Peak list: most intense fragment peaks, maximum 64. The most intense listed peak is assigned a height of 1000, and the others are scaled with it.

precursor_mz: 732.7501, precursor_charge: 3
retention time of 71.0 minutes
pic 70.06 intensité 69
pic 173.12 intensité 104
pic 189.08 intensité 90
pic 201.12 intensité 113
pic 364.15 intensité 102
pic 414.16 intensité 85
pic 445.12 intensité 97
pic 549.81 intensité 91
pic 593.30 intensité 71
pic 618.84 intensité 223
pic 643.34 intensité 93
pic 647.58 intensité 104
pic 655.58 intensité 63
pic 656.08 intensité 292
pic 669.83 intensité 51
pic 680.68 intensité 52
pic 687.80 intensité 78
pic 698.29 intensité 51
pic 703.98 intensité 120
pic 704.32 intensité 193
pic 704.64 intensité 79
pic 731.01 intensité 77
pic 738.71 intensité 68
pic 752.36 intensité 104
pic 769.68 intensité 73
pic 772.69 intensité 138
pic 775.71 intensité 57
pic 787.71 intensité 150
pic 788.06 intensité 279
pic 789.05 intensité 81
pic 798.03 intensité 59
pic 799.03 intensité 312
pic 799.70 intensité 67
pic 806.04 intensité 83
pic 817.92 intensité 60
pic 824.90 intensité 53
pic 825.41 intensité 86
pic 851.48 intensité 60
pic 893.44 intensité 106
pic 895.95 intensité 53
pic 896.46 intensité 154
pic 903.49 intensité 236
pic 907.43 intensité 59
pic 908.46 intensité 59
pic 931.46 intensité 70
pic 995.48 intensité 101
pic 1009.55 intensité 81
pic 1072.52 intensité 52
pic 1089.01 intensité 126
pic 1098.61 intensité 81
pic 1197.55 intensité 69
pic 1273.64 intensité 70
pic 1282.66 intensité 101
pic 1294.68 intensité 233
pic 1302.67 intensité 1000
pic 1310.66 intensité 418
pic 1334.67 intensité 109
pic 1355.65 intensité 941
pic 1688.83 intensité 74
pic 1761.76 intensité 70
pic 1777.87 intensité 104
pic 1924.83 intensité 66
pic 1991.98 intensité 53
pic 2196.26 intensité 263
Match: KELDLISIVSPNATINVIEK, 60%
Fragment assignments: 549.81 -> b10++; 1098.61 -> y10; 2196.26 -> p

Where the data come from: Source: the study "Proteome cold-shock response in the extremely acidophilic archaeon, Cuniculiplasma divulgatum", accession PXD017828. Sample organism: Cuniculiplasma divulgatum. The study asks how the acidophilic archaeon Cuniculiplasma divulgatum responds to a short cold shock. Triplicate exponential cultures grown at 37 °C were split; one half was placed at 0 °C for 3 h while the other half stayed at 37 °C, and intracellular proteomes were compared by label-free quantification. Cells bead-beaten in ammonium bicarbonate with protease inhibitors; RapiGest denaturation, DTT/iodoacetamide, overnight trypsin digestion; glycophosphorylase B standard spiked; nanoACQUITY UPLC with SYNAPT G2-Si label-free quantification. Proteins were proteolysed with trypsin.